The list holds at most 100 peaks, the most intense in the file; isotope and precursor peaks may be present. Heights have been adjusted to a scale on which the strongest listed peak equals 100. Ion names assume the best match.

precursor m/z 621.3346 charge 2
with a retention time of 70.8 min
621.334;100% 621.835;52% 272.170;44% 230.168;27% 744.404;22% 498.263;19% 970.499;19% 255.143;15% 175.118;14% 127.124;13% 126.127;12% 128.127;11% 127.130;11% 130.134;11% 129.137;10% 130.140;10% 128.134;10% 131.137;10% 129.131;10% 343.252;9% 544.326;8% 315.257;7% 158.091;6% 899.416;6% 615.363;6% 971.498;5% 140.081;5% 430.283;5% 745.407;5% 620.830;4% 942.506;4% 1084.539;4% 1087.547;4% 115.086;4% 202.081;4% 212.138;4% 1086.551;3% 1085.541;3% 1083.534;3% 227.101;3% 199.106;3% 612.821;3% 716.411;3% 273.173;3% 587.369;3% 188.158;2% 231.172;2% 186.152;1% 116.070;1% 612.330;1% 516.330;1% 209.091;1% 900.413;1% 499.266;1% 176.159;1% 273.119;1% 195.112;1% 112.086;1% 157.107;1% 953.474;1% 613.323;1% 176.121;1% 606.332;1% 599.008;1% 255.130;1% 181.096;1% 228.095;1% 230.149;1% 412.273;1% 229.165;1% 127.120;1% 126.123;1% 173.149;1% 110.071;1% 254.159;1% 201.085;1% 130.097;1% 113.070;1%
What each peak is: 175.118 is y_1; 272.170 is y_2; 498.263 is y_4; 899.416 is y_8; 343.252 is b_1; 430.283 is b_2; 544.326 is b_3; 615.363 is b_4; 744.404 is b_5; 970.499 is b_7; 157.107 is y_1-H2O; 158.091 is y_1-NH3; 254.159 is y_2-H2O; 255.143 is y_2-NH3; 412.273 is b_2-H2O; 953.474 is b_7-NH3; 315.257 is a_1; 516.330 is a_3; 587.369 is a_4; 716.411 is a_5; 942.506 is a_7; 612.330 is p-H2O²⁺; 612.821 is p-NH3²⁺; 621.334 is p²⁺; 199.106 is int. EP-CO; 201.085 is int. AE; 202.081 is int. SN; 209.091 is int. EP-H2O; 227.101 is int. EP; 273.119 is int. SNA; 112.086 is imm R-NH3; 230.168 is cleaved tag; 126.123 is reporter ion; 126.127 is reporter ion; 127.120 is reporter ion; 127.124 is reporter ion; 127.130 is reporter ion; 128.127 is reporter ion; 128.134 is reporter ion; 129.131 is reporter ion; 129.137 is reporter ion; 130.134 is reporter ion; 130.140 is reporter ion; 131.137 is reporter ion; 176.121 is y_1 13C; 231.172 is cleaved tag 13C; 273.173 is y_2 13C; 499.266 is y_4 13C; 613.323 is p-NH3²⁺ 13C; 621.835 is p²⁺ 13C; 745.407 is b_5 13C; 900.413 is y_8 13C; 971.498 is b_7 13C
Best hit: [TMT6plex]-ISNAEPEPR, 99%
Modified residues: a TMT 6/10/11-plex tag on the N-terminus; Formula: C50[13C]4H89N14[15N]O18; Calculated monoisotopic mass: 1240.6615 Da; From protein: Septin-8 (Septin8, B0BNF1); Location: 9-17

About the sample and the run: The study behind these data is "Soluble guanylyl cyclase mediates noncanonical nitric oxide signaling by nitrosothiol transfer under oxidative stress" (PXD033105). The study's record names Mus musculus and Rattus norvegicus. Peptides were generated by digestion with trypsin. Spectra from Q Exactive HF.